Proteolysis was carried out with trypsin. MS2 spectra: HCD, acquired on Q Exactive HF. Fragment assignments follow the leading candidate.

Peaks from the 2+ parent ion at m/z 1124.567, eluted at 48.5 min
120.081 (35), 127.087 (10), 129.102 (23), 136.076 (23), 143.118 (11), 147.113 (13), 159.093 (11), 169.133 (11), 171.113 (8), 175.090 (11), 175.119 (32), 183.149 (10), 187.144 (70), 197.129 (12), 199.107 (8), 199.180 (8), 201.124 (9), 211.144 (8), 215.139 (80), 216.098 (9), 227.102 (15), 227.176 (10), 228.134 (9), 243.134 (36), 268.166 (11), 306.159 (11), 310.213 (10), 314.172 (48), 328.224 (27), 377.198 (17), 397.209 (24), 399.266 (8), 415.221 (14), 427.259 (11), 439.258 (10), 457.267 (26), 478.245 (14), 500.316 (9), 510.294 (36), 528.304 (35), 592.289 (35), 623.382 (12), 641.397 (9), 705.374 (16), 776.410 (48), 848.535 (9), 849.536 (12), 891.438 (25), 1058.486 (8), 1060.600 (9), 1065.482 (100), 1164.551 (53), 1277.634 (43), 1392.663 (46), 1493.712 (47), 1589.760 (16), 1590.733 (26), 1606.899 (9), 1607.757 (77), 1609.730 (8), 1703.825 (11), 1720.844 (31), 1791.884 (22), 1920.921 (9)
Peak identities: y1 (175.119), y2 (306.159), y3 (377.198), y4 (478.245), y5 (592.289), y6 (705.374), y7 (776.410), y8 (891.438), y9 (1065.482), y10 (1164.551), y11 (1277.634), y12 (1392.663), y13 (1493.712), y14 (1607.757), y15 (1720.844), y16 (1791.884), y17 (1920.921), b2 (215.139), b3 (328.224), b4 (457.267), b5 (528.304), y14-NH3 (1590.733), y15-NH3 (1703.825), b2-H2O (197.129), b3-H2O (310.213), b4-H2O (439.258), b5-H2O (510.294), b6-H2O (623.382), a2 (187.144), internal IL-CO (199.180), internal NT (216.098), internal IL (227.176), internal LN (228.134), internal LE (243.134), internal LEA (314.172), internal ILEA (427.259)
Peptide: TILEALNTDLVC(pam)DAINTAMR
How sure: 90%
Molecular formula: C94H162N26O33S2; Explained intensity: 76%; Cleavages seen: 18 of 19; Neutral mass: 2247.119 Da